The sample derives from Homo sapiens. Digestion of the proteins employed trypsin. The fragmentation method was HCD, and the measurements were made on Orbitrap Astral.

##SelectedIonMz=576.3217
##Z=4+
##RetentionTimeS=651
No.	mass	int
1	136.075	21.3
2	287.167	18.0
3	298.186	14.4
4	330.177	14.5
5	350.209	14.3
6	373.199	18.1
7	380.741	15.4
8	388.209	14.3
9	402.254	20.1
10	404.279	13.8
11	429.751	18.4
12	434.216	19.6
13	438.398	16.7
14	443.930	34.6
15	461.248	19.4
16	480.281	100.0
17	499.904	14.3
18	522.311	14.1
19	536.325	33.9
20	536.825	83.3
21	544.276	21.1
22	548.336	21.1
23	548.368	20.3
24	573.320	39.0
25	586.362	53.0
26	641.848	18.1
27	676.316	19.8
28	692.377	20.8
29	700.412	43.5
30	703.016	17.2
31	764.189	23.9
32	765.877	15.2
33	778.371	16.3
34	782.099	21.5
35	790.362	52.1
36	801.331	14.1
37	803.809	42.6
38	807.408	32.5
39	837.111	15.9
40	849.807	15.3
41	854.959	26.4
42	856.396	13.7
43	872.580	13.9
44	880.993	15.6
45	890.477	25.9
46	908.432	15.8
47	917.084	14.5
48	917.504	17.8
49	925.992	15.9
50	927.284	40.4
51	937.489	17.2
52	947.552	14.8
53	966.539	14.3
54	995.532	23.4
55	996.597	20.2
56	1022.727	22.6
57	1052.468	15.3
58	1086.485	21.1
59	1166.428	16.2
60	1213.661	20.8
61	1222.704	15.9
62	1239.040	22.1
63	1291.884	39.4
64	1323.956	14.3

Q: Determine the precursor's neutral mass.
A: Evaluating 4 × (m/z − 1.00728) gives 2301.258 Da.

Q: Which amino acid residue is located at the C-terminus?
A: Arginine, R.

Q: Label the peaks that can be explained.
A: 380.741 is b4 2+; 434.216 is y3; 480.281 is b6 2+; 536.825 is b7 2+; 586.362 is b8 2+; 676.316 is y5; 700.412 is b10 2+; 790.362 is y6

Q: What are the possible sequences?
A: [+304.2071]-RGELAQLVIDLNNQMQR
Posterior probability: 0.99

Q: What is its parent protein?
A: Autophagy-related protein 16-1 (ATG16L1, Q676U5), residues 103 to 119.

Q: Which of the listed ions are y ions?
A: y3, y5 and y6.

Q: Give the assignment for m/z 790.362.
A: m/z 790.362, ion y6, the last 6 residues (NNQMQR), charge 1+.